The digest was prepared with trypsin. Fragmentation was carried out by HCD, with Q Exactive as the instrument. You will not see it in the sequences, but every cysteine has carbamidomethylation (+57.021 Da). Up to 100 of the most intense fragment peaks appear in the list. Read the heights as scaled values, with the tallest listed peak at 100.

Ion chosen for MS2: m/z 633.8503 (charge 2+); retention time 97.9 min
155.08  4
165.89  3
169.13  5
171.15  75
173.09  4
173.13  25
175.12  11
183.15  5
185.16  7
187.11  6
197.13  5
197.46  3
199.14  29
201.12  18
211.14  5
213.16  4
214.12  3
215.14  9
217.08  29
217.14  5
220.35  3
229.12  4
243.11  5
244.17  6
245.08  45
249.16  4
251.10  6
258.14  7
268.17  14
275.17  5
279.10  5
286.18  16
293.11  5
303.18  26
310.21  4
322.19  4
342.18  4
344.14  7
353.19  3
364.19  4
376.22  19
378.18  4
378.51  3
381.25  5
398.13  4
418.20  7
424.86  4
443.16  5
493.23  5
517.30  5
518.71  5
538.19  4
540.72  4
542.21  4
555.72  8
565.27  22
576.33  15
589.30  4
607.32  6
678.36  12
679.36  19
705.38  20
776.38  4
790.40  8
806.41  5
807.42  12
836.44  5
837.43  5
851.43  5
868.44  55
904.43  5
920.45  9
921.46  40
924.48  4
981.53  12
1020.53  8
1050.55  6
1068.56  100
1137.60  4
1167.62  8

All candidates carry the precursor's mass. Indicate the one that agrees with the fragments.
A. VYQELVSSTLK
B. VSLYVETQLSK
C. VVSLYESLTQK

Candidate C. Totals of matched b and y ions: 1 for A, 5 for B and 11 for C.

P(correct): 0.99
Ion assignments: 171.15 -> a2 | 173.13 -> internal-SL-CO | 187.11 -> internal-VS | 197.13 -> internal-LT-H2O | 199.14 -> b2 | 201.12 -> internal-SL | 215.14 -> internal-LT | 217.08 -> internal-ES | 258.14 -> y2-NH3 | 268.17 -> b3-H2O | 275.17 -> y2 | 286.18 -> b3 | 293.11 -> internal-YE | 353.19 -> y6++ | 364.19 -> internal-SLY | 376.22 -> y3 | 381.25 -> b4-H2O | 493.23 -> internal-SLYE | 576.33 -> y5 | 705.38 -> y6 | 868.44 -> y7 | 981.53 -> y8 | 1050.55 -> y9-H2O | 1068.56 -> y9 | 1167.62 -> y10
Looks chimeric with: DEVNQLFDGAR (2+), giving 175.12 -> y1 | 245.08 -> b2 | 303.18 -> y3 | 344.14 -> b3 | 418.20 -> y4 | 565.27 -> y5 | 678.36 -> y6 | 806.41 -> y7 | 920.45 -> y8